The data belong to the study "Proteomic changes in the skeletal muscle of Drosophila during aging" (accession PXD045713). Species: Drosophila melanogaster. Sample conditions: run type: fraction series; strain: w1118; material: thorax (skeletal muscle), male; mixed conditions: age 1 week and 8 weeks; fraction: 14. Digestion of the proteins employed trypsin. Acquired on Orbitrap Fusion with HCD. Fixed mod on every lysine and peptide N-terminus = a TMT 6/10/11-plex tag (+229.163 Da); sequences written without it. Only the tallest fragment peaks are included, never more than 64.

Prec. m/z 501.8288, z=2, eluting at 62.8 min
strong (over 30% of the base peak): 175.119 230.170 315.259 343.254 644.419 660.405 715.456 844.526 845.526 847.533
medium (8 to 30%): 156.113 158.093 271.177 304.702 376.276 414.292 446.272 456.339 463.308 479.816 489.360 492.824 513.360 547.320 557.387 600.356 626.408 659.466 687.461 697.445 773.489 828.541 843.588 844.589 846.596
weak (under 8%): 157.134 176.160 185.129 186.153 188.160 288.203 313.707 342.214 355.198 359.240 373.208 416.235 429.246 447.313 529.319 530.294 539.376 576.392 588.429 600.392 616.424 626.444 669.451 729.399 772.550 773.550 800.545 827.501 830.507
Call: LLTSALR, 0.99
Mods: only the fixed ones | Molecular formula: C42[13C]4H84N11[15N]O12 | Calculated mass: 1001.6436 Da | Mass error: -0.6 ppm | Share of listed intensity explained: 59% | Backbone bonds with an ion: 6 of 6 | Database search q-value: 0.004 | Protein: Membrane-associated protein Hem (Hem, P55162) | Location: 197-203 | Species: Drosophila melanogaster | Stretches of unproven order: none
Identified fragments: 175.119 y1, 230.170 tag ion, 715.456 b5, 644.419 b4, 343.254 b1, 660.405 y6, 315.259 a1, 626.408 b4-H2O, 456.339 b2, 697.445 b5-H2O, 557.387 b3, 271.177 y2-NH3, 158.093 y1-NH3, 687.461 a5, 547.320 y5, 828.541 b6, 492.824 parent-H2O++, 446.272 y4, 539.376 b3-H2O, 342.214 y3-NH3, 800.545 a6, 616.424 a4, 373.208 internal LTSA, 157.134 internal AL-CO, 288.203 y2, 429.246 y4-NH3, 185.129 internal AL, 359.240 y3, 530.294 y5-NH3